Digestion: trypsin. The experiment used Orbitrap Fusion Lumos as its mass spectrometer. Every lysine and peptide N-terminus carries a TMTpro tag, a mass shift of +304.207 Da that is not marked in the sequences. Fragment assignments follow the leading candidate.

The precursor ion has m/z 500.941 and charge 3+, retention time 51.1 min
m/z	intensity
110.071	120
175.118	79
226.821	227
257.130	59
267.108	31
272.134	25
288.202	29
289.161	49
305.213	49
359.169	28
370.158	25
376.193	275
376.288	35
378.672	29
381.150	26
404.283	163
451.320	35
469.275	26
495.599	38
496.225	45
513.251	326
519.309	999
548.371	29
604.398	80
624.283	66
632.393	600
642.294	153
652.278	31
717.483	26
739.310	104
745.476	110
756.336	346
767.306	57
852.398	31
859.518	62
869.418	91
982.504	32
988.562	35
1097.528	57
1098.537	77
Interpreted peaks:
110.07  imm(H)
175.12  y1
257.13  y4 2+
267.11  int(Q[Deamidated]H)
272.13  y2-NH3
289.16  y2
305.21  tag ion
359.17  y3-NH3
370.16  y6-NH3 2+
376.19  y3
376.29  a1
378.67  y6 2+
381.15  int(NQ[Deamidated]H)
404.28  b1
496.23  y4-NH3
513.25  y4
519.31  b2
604.40  a3
624.28  y5-H2O
632.39  b3
642.29  y5
717.48  a4
739.31  y6-NH3
745.48  b4
756.34  y6
852.40  y7-NH3
859.52  b5
869.42  y7
982.50  y8
988.56  b6
1097.53  y9
1098.54  y9 M+1
Peptide call: VDLLNQ[Deamidated]HSNR
Confidence: 99%
Next best: none close
Modifications: deamidation on Q6
Elemental formula: C57[13C]7H106N18[15N]2O21
Calculated monoisotopic mass: 1499.8017 Da
Intensity explained: 90%
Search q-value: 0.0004
Residues whose order the peaks leave open: none